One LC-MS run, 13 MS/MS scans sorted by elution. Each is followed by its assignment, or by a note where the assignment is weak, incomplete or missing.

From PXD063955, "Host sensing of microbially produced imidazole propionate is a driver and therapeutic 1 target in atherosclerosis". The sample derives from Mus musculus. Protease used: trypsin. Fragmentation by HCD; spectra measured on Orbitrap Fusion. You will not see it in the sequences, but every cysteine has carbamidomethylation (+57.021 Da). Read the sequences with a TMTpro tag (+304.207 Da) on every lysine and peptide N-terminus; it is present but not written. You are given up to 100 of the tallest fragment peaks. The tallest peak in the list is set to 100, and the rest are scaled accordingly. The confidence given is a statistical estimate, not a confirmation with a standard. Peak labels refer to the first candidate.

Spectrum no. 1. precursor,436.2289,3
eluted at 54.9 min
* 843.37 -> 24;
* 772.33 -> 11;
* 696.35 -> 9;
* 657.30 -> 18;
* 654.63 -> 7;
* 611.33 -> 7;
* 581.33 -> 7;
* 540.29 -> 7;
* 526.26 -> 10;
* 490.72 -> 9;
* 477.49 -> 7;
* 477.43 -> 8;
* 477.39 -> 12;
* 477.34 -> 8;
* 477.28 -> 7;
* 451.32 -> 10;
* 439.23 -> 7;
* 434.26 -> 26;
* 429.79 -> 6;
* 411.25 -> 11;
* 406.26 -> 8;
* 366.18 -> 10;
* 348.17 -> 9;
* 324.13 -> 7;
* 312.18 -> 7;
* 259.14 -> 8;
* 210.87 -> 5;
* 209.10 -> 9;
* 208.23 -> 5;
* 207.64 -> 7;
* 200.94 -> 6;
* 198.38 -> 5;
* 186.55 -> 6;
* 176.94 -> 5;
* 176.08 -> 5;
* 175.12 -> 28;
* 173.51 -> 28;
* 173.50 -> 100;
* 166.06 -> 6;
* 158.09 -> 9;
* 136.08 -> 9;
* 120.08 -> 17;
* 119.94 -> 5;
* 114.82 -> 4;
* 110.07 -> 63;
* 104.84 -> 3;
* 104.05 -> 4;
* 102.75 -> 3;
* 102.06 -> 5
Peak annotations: none made
Top candidate: none found

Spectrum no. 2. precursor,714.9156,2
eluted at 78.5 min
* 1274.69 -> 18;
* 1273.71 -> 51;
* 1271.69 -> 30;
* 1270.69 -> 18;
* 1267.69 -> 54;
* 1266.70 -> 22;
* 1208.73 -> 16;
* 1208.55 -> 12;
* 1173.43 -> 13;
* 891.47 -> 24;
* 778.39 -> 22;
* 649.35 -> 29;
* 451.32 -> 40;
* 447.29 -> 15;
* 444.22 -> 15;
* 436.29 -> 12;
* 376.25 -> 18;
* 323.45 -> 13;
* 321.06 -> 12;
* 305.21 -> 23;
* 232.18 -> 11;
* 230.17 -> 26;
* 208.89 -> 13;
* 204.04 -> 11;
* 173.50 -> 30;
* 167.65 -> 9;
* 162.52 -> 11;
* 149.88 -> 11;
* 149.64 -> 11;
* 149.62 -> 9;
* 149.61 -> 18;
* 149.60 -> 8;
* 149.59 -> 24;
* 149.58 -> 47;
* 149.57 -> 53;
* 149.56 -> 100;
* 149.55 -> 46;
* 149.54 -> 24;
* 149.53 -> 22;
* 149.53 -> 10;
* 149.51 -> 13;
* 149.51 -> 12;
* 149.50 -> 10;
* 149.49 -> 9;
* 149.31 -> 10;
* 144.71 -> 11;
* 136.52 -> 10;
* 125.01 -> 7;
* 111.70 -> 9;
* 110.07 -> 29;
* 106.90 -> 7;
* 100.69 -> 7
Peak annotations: 305.21 is cleaved tag; 376.25 is b1; 447.29 is b2; 451.32 is y1; 649.35 is b4; 778.39 is b5; 891.47 is b6
Top candidate: AASDELSK (85%) / anything else (15%)

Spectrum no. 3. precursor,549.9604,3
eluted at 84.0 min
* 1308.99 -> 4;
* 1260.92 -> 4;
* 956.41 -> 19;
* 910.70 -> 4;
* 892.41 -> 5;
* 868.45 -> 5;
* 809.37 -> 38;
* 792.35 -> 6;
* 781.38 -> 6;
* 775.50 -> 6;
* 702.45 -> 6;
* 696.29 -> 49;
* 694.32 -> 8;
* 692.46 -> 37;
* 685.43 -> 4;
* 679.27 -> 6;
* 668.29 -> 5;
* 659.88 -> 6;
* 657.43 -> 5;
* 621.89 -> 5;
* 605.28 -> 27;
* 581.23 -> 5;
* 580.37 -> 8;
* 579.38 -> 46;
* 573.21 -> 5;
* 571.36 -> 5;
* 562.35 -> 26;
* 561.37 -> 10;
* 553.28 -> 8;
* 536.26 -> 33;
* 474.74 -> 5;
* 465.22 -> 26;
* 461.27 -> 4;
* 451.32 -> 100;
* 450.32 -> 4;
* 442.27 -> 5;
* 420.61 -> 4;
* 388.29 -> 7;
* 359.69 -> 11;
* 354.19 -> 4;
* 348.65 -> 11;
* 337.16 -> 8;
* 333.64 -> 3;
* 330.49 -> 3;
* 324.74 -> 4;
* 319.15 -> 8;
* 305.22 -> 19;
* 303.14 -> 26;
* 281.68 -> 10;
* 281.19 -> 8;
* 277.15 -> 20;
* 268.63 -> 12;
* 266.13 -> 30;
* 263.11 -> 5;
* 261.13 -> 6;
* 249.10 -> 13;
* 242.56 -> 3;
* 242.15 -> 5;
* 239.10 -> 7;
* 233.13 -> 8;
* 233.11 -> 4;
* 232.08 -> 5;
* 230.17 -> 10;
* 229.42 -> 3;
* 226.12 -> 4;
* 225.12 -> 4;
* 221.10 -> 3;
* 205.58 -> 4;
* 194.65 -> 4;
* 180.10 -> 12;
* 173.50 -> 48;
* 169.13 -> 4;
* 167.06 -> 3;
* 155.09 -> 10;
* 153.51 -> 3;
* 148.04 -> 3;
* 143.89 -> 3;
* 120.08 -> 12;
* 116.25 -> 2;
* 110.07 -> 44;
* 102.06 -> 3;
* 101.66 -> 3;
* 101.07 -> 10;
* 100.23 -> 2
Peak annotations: none made
Top candidate: no confident match

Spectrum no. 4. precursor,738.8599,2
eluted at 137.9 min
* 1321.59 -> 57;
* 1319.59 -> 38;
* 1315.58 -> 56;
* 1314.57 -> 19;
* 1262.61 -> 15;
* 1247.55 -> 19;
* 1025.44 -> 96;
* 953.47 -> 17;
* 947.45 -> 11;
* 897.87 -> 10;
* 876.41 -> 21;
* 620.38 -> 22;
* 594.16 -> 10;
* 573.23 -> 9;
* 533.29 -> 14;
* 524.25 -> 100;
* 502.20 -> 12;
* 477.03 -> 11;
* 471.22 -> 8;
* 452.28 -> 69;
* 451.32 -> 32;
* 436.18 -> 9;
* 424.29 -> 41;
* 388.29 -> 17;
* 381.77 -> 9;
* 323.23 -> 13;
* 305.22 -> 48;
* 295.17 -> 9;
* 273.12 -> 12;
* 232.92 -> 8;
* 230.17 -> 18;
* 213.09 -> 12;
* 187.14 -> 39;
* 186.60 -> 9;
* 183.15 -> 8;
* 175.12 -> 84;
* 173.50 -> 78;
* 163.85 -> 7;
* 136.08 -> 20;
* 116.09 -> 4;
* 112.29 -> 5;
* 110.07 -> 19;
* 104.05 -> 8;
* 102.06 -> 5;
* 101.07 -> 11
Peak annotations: 104.05 is immonium M; 136.08 is immonium Y; 175.12 is y1; 273.12 is y2-NH3; 305.22 is cleaved tag; 424.29 is a1; 436.18 is y3-NH3; 452.28 is b1; 502.20 is internal PAMSD; 524.25 is y4; 573.23 is internal PAMSDA; 620.38 is b3; 953.47 is b6; 1025.44 is y9
Top candidate: FPAMSDAYDR (60%) / anything else (40%)

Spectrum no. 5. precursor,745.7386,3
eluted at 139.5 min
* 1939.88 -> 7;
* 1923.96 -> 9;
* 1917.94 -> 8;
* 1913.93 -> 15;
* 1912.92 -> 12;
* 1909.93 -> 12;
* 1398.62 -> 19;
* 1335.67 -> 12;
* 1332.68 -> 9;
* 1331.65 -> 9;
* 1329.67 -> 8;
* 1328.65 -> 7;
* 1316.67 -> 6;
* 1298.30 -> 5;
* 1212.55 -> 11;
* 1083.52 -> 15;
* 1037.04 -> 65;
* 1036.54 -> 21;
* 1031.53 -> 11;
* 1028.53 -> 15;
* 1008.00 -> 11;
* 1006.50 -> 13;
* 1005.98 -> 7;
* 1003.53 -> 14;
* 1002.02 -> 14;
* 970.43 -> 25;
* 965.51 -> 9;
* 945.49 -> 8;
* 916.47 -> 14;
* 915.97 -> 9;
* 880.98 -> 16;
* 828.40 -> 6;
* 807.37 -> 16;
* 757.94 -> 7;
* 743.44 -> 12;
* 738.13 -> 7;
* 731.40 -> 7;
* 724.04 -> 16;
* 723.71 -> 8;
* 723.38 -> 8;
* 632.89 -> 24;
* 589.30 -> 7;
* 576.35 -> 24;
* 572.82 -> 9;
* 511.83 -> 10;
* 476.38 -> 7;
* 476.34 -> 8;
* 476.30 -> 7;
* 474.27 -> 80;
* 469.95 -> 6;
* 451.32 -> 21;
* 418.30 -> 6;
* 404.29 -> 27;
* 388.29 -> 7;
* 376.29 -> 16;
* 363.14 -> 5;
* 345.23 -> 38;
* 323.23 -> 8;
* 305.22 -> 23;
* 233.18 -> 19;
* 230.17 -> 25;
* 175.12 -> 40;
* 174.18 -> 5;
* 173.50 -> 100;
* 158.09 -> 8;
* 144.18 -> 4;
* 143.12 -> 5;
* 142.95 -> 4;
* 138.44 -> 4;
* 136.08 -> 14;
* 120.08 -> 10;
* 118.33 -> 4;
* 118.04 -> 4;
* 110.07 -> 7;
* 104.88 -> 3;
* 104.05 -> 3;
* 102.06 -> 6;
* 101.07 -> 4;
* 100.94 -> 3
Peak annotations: none made
Top candidate: unidentified

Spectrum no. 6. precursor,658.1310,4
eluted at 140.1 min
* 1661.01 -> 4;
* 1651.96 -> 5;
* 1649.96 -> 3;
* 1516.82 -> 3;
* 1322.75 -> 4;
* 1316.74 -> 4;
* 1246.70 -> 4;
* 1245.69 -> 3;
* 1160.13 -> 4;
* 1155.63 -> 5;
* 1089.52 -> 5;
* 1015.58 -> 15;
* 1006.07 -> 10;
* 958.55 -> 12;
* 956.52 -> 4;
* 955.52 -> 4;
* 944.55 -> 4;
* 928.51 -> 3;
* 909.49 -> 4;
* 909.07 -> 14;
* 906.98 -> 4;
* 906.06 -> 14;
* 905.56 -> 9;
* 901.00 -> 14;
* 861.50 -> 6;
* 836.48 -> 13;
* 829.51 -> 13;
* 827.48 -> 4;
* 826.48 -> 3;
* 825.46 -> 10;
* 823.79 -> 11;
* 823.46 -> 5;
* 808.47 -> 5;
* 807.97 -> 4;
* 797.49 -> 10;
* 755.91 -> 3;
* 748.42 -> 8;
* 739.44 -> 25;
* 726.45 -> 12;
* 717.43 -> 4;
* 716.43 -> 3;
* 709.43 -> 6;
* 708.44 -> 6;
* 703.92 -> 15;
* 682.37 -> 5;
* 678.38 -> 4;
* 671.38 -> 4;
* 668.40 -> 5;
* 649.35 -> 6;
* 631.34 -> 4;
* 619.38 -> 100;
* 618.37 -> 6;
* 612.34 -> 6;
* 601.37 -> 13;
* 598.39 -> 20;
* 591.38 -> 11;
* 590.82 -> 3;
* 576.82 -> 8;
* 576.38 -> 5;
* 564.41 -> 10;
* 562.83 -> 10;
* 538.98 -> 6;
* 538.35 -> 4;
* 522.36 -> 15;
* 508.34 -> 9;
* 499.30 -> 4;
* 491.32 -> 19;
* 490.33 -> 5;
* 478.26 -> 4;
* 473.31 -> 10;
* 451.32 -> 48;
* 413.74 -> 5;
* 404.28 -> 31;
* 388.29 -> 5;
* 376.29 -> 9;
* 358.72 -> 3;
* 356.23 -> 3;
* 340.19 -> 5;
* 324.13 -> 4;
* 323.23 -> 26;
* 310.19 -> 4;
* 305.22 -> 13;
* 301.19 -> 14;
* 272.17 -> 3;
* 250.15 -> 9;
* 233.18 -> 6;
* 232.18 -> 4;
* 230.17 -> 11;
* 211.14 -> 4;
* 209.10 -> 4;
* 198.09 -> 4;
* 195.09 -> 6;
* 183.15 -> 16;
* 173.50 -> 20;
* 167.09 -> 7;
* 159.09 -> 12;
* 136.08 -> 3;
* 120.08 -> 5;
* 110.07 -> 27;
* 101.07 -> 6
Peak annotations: 120.08 is immonium F; 272.17 is y2; 305.22 is cleaved tag; 376.29 is a1; 404.28 is b1; 473.31 is b2-H2O; 491.32 is b2; 612.34 is b9++; 703.92 is y10++; 739.44 is b4; 826.48 is b5; 1516.82 is b12
Top candidate: VSTFSGRSPPVPPPNKTPR (30%) / anything else (70%)

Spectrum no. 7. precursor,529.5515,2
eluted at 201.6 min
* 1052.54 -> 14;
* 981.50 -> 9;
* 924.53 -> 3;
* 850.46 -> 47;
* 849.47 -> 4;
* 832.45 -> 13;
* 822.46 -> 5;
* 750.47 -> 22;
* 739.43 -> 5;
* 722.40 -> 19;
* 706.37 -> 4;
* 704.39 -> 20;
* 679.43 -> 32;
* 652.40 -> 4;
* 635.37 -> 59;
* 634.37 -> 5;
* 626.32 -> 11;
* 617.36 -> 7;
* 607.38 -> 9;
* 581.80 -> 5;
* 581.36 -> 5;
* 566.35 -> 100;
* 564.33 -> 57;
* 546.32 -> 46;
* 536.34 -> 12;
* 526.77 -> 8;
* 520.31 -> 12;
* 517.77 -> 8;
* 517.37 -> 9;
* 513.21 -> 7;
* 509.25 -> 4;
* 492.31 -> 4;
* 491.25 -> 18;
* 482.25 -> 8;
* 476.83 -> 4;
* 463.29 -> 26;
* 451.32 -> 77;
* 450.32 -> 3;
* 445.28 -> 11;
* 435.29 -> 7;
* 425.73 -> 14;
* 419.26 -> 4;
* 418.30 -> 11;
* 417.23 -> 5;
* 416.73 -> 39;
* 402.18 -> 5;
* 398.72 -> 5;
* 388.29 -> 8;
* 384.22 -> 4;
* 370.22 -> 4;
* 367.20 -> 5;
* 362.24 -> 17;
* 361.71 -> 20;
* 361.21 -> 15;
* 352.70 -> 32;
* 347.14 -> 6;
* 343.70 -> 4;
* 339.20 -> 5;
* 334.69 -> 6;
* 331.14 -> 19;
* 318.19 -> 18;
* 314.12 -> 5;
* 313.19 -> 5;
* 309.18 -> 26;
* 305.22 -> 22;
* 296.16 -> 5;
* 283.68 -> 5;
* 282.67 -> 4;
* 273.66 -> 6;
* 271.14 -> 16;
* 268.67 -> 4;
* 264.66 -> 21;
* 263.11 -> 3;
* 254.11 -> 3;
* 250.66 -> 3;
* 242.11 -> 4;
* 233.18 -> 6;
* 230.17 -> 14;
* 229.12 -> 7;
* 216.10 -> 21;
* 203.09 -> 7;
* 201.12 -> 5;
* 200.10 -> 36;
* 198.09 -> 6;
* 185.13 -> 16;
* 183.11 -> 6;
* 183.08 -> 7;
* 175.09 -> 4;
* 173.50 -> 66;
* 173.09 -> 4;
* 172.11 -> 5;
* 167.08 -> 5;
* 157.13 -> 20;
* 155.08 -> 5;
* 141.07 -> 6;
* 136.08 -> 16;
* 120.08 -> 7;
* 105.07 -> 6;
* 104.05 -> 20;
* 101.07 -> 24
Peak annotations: none made
Top candidate: no reliable match

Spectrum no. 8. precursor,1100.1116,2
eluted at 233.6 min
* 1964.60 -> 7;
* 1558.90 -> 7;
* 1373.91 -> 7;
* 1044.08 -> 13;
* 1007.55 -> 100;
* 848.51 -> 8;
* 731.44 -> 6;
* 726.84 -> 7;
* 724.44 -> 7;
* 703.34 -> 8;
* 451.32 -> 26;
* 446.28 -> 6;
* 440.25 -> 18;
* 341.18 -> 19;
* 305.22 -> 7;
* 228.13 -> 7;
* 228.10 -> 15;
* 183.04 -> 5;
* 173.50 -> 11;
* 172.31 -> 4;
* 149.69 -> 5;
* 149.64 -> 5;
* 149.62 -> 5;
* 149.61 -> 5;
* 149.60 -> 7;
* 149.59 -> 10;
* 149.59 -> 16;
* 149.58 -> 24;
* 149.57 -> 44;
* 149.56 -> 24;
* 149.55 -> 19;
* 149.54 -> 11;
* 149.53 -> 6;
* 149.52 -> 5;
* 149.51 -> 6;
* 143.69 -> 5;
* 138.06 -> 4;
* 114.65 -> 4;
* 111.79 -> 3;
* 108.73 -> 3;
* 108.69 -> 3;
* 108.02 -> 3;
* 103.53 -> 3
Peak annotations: none made
Top candidate: not identified

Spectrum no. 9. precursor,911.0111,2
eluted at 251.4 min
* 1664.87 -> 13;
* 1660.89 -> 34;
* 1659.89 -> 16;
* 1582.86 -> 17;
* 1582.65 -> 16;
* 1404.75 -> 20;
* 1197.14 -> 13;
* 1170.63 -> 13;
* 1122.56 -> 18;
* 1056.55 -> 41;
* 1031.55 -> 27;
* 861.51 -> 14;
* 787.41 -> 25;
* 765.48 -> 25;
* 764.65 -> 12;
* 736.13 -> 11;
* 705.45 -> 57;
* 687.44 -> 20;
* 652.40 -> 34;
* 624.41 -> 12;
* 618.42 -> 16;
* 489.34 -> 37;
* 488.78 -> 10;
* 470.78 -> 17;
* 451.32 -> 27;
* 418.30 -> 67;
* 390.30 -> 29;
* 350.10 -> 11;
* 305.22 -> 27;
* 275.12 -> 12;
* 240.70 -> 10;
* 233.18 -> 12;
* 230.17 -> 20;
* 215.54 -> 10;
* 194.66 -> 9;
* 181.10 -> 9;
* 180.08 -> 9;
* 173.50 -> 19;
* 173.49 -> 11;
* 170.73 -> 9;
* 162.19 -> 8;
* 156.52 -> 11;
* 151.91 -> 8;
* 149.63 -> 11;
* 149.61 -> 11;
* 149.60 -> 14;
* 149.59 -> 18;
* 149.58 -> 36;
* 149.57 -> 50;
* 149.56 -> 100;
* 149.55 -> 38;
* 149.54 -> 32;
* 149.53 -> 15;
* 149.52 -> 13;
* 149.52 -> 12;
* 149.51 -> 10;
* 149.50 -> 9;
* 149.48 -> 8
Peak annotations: 305.22 is cleaved tag; 390.30 is a1; 418.30 is b1; 489.34 is b2; 624.41 is a3; 652.40 is b3; 765.48 is b4; 787.41 is y7; 1056.55 is y10
Top candidate: LAYLPTAPPPFSSR (50%) / anything else (50%)

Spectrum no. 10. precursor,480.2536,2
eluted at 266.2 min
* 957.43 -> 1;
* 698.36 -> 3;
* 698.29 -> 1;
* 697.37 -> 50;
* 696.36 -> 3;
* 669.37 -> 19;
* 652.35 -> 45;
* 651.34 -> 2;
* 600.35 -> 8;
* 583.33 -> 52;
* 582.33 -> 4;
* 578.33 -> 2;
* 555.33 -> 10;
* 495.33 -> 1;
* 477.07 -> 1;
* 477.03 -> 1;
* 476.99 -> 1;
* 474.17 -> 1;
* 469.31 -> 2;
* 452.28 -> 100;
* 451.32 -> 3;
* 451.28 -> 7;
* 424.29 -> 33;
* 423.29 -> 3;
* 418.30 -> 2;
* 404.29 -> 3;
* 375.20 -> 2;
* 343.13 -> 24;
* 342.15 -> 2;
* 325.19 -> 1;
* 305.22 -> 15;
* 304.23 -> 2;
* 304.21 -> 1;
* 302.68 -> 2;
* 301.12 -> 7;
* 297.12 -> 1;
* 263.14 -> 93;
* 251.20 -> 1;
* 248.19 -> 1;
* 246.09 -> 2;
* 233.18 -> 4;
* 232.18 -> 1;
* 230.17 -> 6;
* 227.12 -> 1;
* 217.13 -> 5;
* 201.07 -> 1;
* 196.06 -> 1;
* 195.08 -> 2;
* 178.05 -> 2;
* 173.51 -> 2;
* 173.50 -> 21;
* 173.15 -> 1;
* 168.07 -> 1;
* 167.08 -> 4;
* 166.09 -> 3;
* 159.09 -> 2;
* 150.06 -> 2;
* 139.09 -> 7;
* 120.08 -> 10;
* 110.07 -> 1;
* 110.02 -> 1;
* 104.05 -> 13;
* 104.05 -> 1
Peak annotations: none made
Top candidate: unknown

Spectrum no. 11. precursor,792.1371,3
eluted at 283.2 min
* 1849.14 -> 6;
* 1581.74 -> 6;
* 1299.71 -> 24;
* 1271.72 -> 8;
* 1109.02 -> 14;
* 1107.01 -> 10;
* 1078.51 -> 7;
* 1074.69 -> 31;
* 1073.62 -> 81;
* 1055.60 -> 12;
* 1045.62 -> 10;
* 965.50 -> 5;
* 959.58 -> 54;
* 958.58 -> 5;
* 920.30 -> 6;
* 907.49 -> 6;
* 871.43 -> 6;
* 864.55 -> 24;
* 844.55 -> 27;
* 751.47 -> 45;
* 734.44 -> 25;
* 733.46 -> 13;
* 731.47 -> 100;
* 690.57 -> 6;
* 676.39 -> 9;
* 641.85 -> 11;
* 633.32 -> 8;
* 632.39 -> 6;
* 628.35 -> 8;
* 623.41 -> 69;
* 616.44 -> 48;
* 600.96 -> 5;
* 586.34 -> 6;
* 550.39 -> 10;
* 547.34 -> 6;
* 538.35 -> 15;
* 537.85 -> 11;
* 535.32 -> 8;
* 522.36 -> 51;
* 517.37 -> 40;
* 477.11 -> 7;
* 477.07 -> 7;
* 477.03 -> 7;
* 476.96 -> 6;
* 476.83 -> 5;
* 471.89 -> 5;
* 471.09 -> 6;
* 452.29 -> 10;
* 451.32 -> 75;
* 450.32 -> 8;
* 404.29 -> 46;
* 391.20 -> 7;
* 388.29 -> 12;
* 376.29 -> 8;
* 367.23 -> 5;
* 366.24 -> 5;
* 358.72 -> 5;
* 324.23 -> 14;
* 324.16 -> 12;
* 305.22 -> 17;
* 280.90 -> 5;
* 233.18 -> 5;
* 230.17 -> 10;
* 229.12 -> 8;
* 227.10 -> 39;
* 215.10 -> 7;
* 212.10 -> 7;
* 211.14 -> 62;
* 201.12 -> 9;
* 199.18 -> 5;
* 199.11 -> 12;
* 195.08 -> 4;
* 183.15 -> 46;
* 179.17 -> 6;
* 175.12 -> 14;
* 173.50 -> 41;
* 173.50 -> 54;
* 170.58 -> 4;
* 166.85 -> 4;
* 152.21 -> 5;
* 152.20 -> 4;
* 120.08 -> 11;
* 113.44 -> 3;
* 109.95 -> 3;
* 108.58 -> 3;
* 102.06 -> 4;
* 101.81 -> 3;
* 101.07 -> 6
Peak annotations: none made
Top candidate: no confident match

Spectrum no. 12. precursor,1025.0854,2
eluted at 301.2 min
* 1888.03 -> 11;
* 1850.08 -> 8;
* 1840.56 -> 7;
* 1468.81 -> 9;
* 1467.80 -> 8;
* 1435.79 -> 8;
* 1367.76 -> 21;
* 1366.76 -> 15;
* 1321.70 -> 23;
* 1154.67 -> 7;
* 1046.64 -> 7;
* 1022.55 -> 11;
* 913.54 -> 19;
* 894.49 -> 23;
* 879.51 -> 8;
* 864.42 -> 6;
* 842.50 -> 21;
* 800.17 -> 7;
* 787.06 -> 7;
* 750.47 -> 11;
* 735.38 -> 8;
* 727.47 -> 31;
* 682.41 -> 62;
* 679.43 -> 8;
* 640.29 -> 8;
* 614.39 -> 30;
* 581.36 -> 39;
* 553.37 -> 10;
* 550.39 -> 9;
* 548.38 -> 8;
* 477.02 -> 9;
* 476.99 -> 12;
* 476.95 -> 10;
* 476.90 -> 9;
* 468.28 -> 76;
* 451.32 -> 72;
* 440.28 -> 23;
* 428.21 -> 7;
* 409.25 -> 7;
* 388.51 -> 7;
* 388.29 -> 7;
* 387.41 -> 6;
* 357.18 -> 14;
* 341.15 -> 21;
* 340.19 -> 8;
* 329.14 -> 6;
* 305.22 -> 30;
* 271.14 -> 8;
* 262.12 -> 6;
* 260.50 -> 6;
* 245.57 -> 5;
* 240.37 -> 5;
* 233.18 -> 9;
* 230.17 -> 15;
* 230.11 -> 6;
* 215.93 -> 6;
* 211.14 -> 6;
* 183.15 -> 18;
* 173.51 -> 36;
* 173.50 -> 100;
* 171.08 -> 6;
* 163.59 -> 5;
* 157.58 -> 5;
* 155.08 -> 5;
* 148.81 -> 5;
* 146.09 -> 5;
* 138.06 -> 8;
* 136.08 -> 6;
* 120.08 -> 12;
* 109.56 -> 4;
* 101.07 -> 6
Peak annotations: none made
Top candidate: unidentified
Several fragments fit a peptide of similar m/z: YITPDQLADLYK (2+), giving 451.32 is y1; 581.36 is b2; 614.39 is y2; 682.41 is b3; 727.47 is y3; 842.50 is y4; 894.49 is b5; 913.54 is y5; 1022.55 is b6; 1154.67 is y7; 1321.70 is b9; 1366.76 is y9; 1467.80 is y10

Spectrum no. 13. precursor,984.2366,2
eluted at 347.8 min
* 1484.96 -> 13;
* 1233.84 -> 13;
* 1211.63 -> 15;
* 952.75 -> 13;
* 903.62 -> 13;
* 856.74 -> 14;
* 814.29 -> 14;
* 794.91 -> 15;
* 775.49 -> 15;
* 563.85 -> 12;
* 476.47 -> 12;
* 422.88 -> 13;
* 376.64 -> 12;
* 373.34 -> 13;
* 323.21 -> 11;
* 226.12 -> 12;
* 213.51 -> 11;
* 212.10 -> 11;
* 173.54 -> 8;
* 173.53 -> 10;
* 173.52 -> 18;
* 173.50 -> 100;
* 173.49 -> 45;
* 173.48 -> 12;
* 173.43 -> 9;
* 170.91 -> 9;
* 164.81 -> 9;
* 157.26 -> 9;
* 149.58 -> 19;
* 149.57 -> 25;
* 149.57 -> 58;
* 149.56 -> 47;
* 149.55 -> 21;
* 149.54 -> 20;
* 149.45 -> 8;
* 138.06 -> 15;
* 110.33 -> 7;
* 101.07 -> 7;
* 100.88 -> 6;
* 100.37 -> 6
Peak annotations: none made
Top candidate: not identified